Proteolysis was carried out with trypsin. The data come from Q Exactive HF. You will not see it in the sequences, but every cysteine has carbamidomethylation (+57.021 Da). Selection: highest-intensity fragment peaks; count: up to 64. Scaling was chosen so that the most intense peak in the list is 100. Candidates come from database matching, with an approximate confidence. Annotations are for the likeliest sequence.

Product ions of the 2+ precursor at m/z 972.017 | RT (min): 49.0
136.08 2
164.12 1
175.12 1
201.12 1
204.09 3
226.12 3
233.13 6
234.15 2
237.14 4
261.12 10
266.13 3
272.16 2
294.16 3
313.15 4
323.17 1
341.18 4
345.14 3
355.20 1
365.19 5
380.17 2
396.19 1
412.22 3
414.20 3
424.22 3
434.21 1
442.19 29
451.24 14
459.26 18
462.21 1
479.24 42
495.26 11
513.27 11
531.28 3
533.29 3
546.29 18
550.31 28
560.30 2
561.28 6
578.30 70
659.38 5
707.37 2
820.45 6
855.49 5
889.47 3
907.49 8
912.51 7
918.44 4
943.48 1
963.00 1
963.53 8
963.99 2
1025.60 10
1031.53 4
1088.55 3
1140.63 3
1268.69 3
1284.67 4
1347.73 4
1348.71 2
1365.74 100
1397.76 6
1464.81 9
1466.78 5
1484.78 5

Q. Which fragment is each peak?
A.
* 234.15 = y2 +SK
* 459.26 = y4 +PQ
* 546.29 = y5 +S
* 659.38 = y6 +I
* 855.49 = y8 +PV
* 912.51 = y9 +G
* 1025.60 = y10 +L
* 1140.63 = y11 +D
* 1268.69 = y13 +GA
* 1365.74 = y14 +P
* 1464.81 = y15 +V
* 479.24 = b5
* 578.30 = b6 +V
* 918.44 = b10
* 1031.53 = b11 +L
* 1088.55 = b12 +G
* 1284.67 = b14 +PV
* 1397.76 = b15 +I
* 1484.78 = b16 +S
* 1347.73 = y14-H2O
* 1348.71 = y14-NH3
* 462.21 = b5-NH3
* 560.30 = b6-H2O
* 561.28 = b6-NH3
* 1466.78 = b16-H2O
* 451.24 = a5
* 550.31 = a6
* 201.12 = internal IS
* 226.12 = internal PQ
* 237.14 = internal HV
* 266.13 = internal AGH
* 294.16 = internal GHV
* 313.15 = internal SPQ
* 365.19 = internal AGHV
* 380.17 = internal NAGH

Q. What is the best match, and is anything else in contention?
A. VNAGHVPGADLGPVISPQSK
Confidence: firm, 99%

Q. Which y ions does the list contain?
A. y2, y4, y5, y6, y8, y9, y10, y11, y13, y14 and y15.

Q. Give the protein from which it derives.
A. Probable methylmalonate-semialdehyde/malonate-semialdehyde dehydrogenase [acylating], mitochondrial (A0A7M7T9Z3), residues 357 to 376 (not unique: other genes encoding it, 3).